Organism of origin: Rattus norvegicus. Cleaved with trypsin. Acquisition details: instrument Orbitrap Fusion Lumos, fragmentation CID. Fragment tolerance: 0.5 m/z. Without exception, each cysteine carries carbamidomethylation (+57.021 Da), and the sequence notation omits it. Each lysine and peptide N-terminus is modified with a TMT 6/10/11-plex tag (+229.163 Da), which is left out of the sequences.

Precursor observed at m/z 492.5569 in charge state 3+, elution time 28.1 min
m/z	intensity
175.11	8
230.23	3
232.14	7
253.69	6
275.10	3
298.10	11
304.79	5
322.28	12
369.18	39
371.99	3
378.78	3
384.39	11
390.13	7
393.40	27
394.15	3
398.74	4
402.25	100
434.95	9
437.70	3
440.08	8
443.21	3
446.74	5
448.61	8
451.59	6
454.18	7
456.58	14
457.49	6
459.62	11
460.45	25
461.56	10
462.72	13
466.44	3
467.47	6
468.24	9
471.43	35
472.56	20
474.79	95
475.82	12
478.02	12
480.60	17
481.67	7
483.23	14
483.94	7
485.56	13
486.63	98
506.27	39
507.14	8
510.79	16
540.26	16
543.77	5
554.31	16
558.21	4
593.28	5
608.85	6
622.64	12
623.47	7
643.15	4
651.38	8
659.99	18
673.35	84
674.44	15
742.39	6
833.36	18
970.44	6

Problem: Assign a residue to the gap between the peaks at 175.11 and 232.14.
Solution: The gap equals 57.03 and corresponds to glycine (G), which has a residue mass of 57.02.

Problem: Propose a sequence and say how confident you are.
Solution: CPADCHHHGR (99%)

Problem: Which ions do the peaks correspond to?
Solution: 402.25 [y6²⁺], 486.63 [p-H2O³⁺], 673.35 [b4], 369.18 [y3], 506.27 [y4], 833.36 [b5], 554.31 [b7²⁺], 540.26 [b3-H2O], 674.44 [b4 isotope], 485.56 [b6²⁺], 322.28 [y5²⁺], 622.64 [b8²⁺], 459.62 [y7²⁺], 507.14 [y4 isotope], 175.11 [y1], 651.38 [b9²⁺], 232.14 [y2], 390.13 [b1], 253.69 [y4²⁺], 970.44 [b6], 543.77 [y9²⁺], 558.21 [b3]